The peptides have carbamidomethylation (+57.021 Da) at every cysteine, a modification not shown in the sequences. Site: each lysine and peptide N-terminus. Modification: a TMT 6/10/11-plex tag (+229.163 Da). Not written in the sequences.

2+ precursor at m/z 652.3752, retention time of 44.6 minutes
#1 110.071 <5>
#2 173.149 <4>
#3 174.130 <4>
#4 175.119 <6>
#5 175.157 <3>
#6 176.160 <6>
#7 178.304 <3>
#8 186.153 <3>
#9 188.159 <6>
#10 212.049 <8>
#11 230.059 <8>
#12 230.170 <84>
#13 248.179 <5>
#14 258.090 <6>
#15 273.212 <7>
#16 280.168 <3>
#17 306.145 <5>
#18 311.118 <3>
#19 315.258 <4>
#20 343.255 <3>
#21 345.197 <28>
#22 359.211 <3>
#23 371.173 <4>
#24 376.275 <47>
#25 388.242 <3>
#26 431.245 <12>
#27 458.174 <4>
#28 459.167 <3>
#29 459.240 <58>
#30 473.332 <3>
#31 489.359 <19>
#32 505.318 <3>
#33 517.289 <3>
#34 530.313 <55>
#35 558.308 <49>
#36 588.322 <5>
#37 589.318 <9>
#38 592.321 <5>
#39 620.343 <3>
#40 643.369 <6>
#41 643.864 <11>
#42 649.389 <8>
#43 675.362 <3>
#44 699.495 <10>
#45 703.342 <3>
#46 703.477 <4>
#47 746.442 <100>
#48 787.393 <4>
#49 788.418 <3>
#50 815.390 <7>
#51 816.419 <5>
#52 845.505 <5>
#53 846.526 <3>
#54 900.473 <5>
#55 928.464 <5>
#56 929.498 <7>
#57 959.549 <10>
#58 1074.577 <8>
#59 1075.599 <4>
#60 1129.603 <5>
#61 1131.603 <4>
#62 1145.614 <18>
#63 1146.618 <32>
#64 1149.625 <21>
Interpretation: DNVPCLK - 99%
Mods: only the fixed ones
Molecular formula: C51[13C]8H100N12[15N]2O16S
Error: -1.0 ppm
Explained intensity: 66%
Bonds covered: 6 of 6
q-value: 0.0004
Annotated peaks:
tag ion 230.170
internal PC 258.090
b1 345.197
internal PCL 371.173
y1 376.275
a2 431.245
b2 459.240
y2 489.359
a3 530.313
b3 558.308
prec-H2O^2+ 643.369
prec-NH3^2+ 643.864
y3 649.389
y4 746.442
a5 787.393
b5 815.390
y5 845.505
y6 959.549

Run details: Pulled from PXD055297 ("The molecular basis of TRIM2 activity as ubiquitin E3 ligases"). The study covers Homo sapiens and Mus musculus. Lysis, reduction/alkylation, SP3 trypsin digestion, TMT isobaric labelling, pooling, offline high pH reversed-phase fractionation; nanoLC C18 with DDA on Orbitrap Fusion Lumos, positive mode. The sample: method: TMT isobaric labelling, high pH reversed-phase fractionation, nanoLC-MS/MS DDA; fraction: fraction 11. Proteins were subjected to digestion with trypsin. Precursors were fragmented using HCD.